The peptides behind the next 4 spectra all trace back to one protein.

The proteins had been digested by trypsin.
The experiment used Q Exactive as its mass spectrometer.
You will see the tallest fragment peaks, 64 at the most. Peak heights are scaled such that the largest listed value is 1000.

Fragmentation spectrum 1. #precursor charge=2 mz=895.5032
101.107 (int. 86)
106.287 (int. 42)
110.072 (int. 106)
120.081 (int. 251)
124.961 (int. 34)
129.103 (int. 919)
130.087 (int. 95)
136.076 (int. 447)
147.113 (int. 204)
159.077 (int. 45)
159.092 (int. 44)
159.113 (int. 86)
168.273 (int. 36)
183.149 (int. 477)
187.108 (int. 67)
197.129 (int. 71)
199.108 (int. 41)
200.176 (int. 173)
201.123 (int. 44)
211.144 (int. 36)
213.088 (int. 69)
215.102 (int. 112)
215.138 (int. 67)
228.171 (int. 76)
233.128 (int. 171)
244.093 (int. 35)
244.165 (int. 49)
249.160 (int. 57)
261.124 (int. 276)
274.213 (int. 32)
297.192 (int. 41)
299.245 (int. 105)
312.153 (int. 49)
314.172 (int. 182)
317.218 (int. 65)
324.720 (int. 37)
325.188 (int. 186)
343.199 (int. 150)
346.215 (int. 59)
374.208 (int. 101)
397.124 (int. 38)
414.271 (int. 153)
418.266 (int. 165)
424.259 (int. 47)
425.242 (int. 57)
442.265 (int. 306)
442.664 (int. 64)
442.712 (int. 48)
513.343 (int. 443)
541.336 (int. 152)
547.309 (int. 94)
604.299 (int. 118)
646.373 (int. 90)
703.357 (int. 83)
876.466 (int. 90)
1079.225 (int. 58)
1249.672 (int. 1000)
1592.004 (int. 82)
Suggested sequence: KVDVVPYITEVETGIK, probability 0.99
Peak identities: 1249.672 is y(11), 129.103 is y(1)-H2O, 136.076 is imm(Y), 513.343 is a(5), 442.265 is b(4), 261.124 is internal PY, 147.113 is y(1), 325.188 is b(3)-H2O, 314.172 is internal VDV, 200.176 is a(2), 233.128 is internal PY-CO, 418.266 is y(4), 414.271 is a(4), 541.336 is b(5), 343.199 is b(3), 604.299 is internal PYITE, 215.102 is internal VD, 374.208 is internal PYI, 130.087 is y(1)-NH3, 547.309 is y(5), 876.466 is y(8), 646.373 is y(6), 101.107 is a(1), 228.171 is b(2), 197.129 is internal VP, 215.138 is internal IT, 187.108 is internal VD-CO, 317.218 is y(3), 425.242 is b(4)-NH3, 424.259 is b(4)-H2O, 159.077 is internal TG, 211.144 is b(2)-NH3

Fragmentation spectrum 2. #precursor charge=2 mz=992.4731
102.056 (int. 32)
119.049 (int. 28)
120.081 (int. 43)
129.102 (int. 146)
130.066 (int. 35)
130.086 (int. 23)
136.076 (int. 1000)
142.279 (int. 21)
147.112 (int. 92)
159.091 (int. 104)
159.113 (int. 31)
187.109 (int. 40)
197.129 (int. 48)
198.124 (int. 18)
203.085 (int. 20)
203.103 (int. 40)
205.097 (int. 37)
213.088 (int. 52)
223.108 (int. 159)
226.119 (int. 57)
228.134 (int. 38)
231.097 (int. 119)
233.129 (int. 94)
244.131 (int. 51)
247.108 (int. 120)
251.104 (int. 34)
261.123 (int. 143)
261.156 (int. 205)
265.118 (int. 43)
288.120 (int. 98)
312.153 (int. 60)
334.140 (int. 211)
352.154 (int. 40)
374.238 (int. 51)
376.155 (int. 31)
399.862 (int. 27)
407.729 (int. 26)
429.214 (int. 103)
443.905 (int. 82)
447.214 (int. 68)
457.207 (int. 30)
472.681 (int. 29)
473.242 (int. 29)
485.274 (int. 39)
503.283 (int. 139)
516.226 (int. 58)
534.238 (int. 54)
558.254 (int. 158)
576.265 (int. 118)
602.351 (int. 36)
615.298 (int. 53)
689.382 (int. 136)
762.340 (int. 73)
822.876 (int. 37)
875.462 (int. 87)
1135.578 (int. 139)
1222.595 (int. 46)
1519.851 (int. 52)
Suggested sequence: [Gln->pyro-Glu]-QLSYTEGSPYWSVEINK, probability 0.99
Peak identities: 136.076 is imm(Y), 261.156 is y(2), 223.108 is internal SY-CO, 558.254 is b(5)-H2O, 129.102 is y(1)-H2O, 261.123 is internal PY, 1135.578 is y(9), 503.283 is y(4), 689.382 is y(6), 247.108 is internal YT-H2O, 231.097 is internal TE, 576.265 is b(5), 159.091 is imm(W), 288.120 is internal TEG, 233.129 is internal PY-CO, 147.112 is y(1), 875.462 is y(7), 312.153 is b(3), 534.238 is internal SPYW, 213.088 is internal TE-H2O, 374.238 is y(3), 244.131 is y(2)-NH3, 197.129 is a(2), 265.118 is internal YT, 203.103 is internal TE-CO, 187.109 is internal SV, 485.274 is y(4)-H2O, 228.134 is internal IN, 602.351 is y(5), 251.104 is internal SY, 102.056 is imm(E), 159.113 is internal SV-CO, 457.207 is b(4)-H2O, 130.086 is y(1)-NH3

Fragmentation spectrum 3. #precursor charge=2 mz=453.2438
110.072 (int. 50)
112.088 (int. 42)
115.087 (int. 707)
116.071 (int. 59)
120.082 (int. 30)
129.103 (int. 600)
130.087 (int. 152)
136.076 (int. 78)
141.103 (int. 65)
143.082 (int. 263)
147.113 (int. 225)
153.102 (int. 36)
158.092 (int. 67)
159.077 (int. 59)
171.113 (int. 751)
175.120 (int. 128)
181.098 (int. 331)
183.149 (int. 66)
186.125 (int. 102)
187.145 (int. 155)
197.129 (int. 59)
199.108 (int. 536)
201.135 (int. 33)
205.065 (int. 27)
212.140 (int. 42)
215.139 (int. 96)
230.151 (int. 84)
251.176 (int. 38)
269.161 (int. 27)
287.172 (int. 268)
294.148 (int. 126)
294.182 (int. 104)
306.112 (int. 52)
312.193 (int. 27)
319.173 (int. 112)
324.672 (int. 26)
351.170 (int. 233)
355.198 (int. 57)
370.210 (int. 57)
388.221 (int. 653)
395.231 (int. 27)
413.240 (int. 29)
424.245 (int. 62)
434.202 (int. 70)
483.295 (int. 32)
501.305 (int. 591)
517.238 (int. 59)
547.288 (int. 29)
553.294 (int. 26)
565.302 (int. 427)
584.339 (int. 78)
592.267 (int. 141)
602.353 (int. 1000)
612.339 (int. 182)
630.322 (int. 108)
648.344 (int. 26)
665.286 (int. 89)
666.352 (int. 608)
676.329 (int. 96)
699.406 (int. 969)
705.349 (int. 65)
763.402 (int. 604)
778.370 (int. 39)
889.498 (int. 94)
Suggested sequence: AAPTITGM[Oxidation]K, probability 0.99
Peak identities: 602.353 is y(6)-CH4SO, 699.406 is y(7)-CH4SO, 115.087 is a(2), 388.221 is y(4)-CH4SO, 666.352 is y(6), 763.402 is y(7), 129.103 is y(1)-H2O, 501.305 is y(5)-CH4SO, 565.302 is y(5), 287.172 is y(3)-CH4SO, 143.082 is b(2), 351.170 is y(3), 147.113 is y(1), 612.339 is b(7), 130.087 is y(1)-NH3, 294.148 is y(2), 294.182 is internal PTI-H2O, 230.151 is y(2)-CH4SO, 584.339 is a(7), 306.112 is internal TGM[Oxidation], 212.140 is a(3), 547.288 is y(5)-H2O, 413.240 is internal PTIT, 312.193 is internal PTI, 324.672 is y(6)-H2O^2+, 648.344 is y(6)-H2O

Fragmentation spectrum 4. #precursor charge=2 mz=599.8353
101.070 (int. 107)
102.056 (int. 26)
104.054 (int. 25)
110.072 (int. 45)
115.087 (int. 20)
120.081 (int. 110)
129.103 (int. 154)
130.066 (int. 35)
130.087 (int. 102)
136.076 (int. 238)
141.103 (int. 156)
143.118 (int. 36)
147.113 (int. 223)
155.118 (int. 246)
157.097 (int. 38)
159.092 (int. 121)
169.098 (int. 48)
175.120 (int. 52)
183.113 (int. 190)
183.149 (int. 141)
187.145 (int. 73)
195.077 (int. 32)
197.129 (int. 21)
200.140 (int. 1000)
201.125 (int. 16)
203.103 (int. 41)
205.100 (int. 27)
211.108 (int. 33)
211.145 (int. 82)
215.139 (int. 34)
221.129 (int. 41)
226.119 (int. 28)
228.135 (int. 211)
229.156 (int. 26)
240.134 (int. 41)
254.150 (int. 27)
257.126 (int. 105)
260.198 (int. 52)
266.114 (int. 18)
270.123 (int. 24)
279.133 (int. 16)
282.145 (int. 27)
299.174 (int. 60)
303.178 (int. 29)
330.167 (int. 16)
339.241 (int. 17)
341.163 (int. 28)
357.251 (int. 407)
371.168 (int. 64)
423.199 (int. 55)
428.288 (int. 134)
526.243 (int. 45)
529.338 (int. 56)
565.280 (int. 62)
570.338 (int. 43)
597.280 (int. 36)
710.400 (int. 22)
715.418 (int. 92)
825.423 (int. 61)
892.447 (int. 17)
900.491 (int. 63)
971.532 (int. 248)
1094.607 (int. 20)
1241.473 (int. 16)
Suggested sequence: NIAGQWTAPIK, probability 0.99
Peak identities: 200.140 is a(2), 357.251 is y(3), 971.532 is y(9), 147.113 is y(1), 228.135 is b(2), 141.103 is internal AP-CO, 129.103 is y(1)-H2O, 183.149 is internal PI-CO, 428.288 is y(4), 159.092 is imm(W), 101.070 is imm(Q), 257.126 is internal AGQ, 130.087 is y(1)-NH3, 715.418 is y(6), 211.145 is internal PI, 900.491 is y(8), 299.174 is b(3), 529.338 is y(5), 260.198 is y(2), 169.098 is internal AP, 211.108 is b(2)-NH3, 282.145 is b(3)-NH3, 339.241 is y(3)-H2O

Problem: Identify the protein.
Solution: Ig-like domain-containing protein (HMPREF9195_01375, A0AA87TGB8, Treponema medium).